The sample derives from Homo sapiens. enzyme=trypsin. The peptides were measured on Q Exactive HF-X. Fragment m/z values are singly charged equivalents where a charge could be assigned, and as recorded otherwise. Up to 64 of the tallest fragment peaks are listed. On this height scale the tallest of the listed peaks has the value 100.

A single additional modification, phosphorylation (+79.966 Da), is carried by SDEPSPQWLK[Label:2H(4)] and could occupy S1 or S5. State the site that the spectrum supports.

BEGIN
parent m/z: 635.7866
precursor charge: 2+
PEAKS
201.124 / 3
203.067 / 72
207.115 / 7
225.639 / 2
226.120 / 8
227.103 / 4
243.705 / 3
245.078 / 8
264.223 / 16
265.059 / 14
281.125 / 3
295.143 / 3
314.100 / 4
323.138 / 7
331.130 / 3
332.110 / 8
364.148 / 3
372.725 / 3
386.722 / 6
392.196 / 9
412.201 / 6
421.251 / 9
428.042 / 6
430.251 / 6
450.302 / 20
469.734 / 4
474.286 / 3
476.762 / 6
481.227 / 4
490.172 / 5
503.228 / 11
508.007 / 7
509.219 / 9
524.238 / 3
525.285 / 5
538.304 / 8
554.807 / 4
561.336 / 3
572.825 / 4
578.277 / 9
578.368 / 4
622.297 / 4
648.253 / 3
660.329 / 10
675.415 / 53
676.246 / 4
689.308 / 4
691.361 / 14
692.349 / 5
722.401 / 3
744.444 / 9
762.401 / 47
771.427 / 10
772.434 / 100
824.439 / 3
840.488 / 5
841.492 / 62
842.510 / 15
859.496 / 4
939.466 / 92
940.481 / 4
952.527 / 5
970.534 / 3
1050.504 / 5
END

Localized to S5: SDEPS[Phospho]PQWLK[Label:2H(4)]. Evidence: b2 at 203.067, b3 at 332.110 and y7 at 939.466. Fits S5. Does not fit S1.

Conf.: almost certain, 99%
Ions assigned:
203.067: b2
226.120: internal PQ
227.103: internal EP
245.078: internal DE
264.223: y2
265.059: internal PS[Phospho]
314.100: b3-H2O
332.110: b3
372.725: y6-H3PO4(2+)
412.201: internal PQW
421.251: y7-H3PO4(2+)
450.302: y3
490.172: internal PS[Phospho]PQ
525.285: internal PQWL
561.336: y4-NH3
578.368: y4
675.415: y5
744.444: y6-H3PO4
841.492: y7-H3PO4
939.466: y7
970.534: y8-H3PO4
1050.504: y8-H2O